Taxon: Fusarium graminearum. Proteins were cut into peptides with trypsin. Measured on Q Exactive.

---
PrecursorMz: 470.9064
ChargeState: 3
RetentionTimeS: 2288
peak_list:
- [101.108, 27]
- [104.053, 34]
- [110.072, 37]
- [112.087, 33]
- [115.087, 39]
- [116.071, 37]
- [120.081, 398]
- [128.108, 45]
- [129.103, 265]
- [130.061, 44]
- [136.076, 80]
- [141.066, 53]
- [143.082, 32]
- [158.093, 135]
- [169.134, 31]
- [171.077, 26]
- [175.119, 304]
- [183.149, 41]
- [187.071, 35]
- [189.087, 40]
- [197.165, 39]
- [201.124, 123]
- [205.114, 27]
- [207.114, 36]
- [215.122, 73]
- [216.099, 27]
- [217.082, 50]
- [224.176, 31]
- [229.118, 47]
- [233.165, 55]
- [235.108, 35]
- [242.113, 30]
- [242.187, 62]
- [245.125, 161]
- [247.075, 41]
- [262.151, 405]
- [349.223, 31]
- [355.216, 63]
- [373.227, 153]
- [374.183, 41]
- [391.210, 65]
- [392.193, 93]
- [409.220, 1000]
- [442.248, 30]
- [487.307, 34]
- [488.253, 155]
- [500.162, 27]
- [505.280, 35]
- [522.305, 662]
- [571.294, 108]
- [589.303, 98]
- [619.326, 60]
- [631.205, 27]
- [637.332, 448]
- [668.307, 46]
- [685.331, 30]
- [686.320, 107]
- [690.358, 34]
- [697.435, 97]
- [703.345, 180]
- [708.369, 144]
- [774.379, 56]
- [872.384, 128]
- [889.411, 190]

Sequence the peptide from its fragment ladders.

From precursor m/z 470.9064 and charge 3+, the neutral mass comes to 1409.697 Da.

The y series is read from the C-terminus and starts from water plus a proton (19.018):
y1 175.119: +156.101 = R
y2 262.151: +87.032 = S
y3 409.220: +147.069 = F
y4 522.305: +113.085 = L/I
y5 637.332: +115.027 = D
y6 708.369: +71.037 = A
Spacing between the final y ion and MH+: 702.34 = a gap, not read here

b series, reading in from the N-terminus, initial value a proton (1.007):
b2 242.187: +241.180 = tentatively K + L/I, order unknown
b3 373.227: +131.040 = M
b4 488.253: +115.026 = D
b5 589.303: +101.050 = T
b6 703.345: +114.042 = N
b7 774.379: +71.034 = A
b8 889.411: +115.032 = D

Combined: (241.180 Da)MDTNADLFSR. These steps give only the mass of each gap. L is written for L/I.

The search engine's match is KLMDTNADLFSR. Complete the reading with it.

Gap 241.180 -> KL (241.179)
The peptide's calculated mass is 1409.697 Da.

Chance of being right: 99%
Marked peaks:
  101.108 a1+
  104.053 imm M
  112.087 imm R-NH3
  120.081 imm F
  158.093 y1-NH3+
  175.119 y1+
  187.071 int(AD)
  189.087 int(DT-CO)
  201.124 int(DL-CO)
  205.114 y3++
  207.114 int(FS-CO)
  216.099 int(TN)
  217.082 int(DT)
  224.176 b2-H2O+
  229.118 int(DL)
  235.108 int(FS)
  242.187 b2+
  245.125 y2-NH3+
  247.075 int(MD)
  262.151 y2+
  355.216 b3-H2O+
  373.227 b3+
  391.210 y3-H2O+
  392.193 y3-NH3+
  409.220 y3+
  488.253 b4+
  505.280 y4-NH3+
  522.305 y4+
  571.294 b5-H2O+
  589.303 b5+
  619.326 y5-H2O+
  637.332 y5+
  685.331 b6-H2O+
  686.320 b6-NH3+
  690.358 y6-H2O+
  703.345 b6+
  708.369 y6+
  774.379 b7+
  872.384 b8-NH3+
  889.411 b8+